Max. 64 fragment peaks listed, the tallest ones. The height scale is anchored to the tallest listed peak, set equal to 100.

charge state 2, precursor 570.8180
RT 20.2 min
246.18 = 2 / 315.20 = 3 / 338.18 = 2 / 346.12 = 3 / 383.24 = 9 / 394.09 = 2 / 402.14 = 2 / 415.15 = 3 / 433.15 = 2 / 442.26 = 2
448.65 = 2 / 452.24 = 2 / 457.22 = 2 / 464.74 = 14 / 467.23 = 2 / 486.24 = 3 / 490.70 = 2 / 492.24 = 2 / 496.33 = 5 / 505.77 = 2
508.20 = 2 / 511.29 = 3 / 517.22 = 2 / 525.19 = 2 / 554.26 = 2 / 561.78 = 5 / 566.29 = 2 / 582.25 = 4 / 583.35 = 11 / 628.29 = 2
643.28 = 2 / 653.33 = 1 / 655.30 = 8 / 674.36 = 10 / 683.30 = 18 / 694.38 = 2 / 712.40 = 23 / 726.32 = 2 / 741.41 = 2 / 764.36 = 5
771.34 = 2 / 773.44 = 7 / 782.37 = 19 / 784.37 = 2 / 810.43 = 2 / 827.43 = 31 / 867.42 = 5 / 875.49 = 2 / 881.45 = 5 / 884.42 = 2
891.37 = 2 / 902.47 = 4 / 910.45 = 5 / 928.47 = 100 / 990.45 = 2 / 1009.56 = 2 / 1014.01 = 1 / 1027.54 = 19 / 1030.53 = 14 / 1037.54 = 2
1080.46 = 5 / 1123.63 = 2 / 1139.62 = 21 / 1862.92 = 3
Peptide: IVTDESLHVK (prob. 0.99)
Modifications: none; Molecular formula: C50H85N13O17; Calculated mass: 1139.6186 Da; Mass error: +2.5 ppm; Matched intensity: 50%; Backbone bonds with an ion: 7 of 9; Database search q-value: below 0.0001; Order taken from the database: H8-K10
Peak assignments: 346.12 internal TDE; 383.24 y3; 464.74 y8^2; 496.33 y4; 583.35 y5; 694.38 y6-H2O; 712.40 y6; 827.43 y7; 928.47 y8; 1027.54 y9

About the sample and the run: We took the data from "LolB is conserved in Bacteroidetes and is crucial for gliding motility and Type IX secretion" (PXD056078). In terms of species, the sample is from Flavobacterium johnsoniae. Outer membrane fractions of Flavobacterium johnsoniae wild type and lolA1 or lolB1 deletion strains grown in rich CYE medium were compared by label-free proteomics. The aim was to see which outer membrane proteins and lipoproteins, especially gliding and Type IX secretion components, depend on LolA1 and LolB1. The proteins were cleaved with trypsin. The peptides were measured on timsTOF Pro.